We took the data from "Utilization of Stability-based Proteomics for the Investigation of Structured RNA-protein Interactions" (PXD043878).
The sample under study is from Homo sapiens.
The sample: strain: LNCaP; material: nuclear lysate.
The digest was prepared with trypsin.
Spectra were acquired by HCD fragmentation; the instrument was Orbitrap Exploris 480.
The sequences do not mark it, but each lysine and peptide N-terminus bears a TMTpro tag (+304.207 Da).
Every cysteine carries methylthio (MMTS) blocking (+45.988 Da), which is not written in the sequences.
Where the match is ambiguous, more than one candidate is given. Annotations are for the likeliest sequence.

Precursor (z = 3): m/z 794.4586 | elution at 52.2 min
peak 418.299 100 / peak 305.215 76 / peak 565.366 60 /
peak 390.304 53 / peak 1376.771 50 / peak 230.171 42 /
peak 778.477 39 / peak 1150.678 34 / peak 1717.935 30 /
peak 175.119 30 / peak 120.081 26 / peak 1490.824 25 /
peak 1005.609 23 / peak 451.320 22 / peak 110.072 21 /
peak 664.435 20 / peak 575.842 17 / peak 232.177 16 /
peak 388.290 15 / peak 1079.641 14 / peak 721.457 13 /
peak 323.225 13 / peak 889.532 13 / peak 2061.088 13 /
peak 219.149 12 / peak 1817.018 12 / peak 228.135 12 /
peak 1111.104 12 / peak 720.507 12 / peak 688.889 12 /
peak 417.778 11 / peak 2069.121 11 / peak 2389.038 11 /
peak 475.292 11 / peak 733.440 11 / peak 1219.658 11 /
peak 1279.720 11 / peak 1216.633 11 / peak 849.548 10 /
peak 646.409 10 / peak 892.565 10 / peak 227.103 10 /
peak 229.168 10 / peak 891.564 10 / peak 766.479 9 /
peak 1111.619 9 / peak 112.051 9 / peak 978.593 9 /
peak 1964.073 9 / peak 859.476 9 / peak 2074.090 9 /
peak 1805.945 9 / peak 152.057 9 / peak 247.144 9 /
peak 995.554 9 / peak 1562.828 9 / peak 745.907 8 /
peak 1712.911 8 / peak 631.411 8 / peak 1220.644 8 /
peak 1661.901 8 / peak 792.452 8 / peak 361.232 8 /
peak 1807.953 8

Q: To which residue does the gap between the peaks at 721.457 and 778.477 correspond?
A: Gap: 57.020 | Match: glycine (G) | Residue mass: 57.021

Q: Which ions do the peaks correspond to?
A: 120.081 -> immonium F; 175.119 -> y1; 219.149 -> internal FV-28; 227.103 -> internal PE; 228.135 -> internal LN; 247.144 -> internal FV; 305.215 -> tag ion; 390.304 -> a1; 418.299 -> b1; 565.366 -> b2; 575.842 -> y7^2; 664.435 -> b3; 688.889 -> y9^2; 720.507 -> y3; 721.457 -> b4; 745.907 -> y10^2; 778.477 -> b5; 849.548 -> y4; 859.476 -> y13^2; 891.564 -> b6; 892.565 -> b6 isotope; 978.593 -> y5; 1005.609 -> b7; 1079.641 -> y6; 1150.678 -> y7; 1279.720 -> y8; 1376.771 -> y9; 1490.824 -> y10; 1717.935 -> y13; 1817.018 -> y14; 1964.073 -> y15

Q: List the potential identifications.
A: IFVGGLNPEATEEKIR (high)

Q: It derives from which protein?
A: Isoform 2 of Heterogeneous nuclear ribonucleoprotein A/B (HNRNPAB, Q99729-2), residues 156 to 171 (shared; other genes: 1).